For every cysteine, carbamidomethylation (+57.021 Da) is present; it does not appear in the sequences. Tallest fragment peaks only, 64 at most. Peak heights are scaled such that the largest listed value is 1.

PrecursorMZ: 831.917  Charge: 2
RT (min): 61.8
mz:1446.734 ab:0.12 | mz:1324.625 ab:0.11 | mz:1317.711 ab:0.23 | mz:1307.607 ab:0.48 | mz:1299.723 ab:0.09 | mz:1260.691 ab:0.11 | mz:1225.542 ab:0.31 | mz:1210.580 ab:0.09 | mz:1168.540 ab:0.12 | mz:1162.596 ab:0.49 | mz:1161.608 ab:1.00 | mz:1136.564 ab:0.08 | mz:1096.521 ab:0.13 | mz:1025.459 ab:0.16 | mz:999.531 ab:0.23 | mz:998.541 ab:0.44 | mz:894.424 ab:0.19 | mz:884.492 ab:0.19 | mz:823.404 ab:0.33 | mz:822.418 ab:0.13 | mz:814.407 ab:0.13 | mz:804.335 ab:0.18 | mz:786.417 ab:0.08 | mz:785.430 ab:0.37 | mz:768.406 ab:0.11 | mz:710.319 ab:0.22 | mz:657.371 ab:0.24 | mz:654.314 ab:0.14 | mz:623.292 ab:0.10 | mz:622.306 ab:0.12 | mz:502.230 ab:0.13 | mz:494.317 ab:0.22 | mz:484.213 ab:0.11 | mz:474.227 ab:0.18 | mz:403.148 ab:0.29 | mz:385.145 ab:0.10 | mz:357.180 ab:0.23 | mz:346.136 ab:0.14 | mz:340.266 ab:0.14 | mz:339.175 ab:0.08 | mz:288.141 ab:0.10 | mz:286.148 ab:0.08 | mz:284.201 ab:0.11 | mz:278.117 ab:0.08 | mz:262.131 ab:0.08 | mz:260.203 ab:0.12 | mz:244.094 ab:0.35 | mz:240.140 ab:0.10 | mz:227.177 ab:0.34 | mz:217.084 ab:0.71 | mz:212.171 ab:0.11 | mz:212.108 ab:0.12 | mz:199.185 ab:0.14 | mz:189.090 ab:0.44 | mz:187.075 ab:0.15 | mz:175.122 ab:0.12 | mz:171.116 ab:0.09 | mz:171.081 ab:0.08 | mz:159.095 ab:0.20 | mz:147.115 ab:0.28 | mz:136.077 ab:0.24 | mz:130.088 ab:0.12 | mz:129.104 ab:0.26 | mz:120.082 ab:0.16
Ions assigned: 147.115 y1 +K; 260.203 y2 +I; 657.371 y5 +YSF; 785.430 y6 +Q; 884.492 y7 +V; 998.541 y8 +N; 1161.608 y9 +Y; 1260.691 y10 +V; 1317.711 y11 +G; 1446.734 y12 +E; 217.084 b2 +SE; 403.148 b4 +EG; 502.230 b5 +V; 129.104 y1-H2O; 130.088 y1-NH3; 768.406 y6-NH3; 385.145 b4-H2O; 484.213 b5-H2O; 189.090 a2; 474.227 a5; 823.404 p-NH3^2; 120.082 imm. F; 136.077 imm. Y
Peptide: SEEGVYNVQYSFIK (99%)
Monoisotopic mass: 1661.7937 Da
Cleavages seen: 10 of 13
Protein match: Palmitoyl-protein thioesterase ABHD10, mitochondrial (ABHD10, Q9NUJ1)
Species: Homo sapiens
Specificity: one end was not made by the enzyme

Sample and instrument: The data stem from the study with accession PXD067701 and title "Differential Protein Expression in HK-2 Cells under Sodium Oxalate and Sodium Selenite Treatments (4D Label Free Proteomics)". Sample from Homo sapiens. The sample: strain: HK-2; material: cells; treatment: sodium oxalate. Proteins were proteolysed with trypsin. Spectra from Q Exactive, fragmentation method HCD.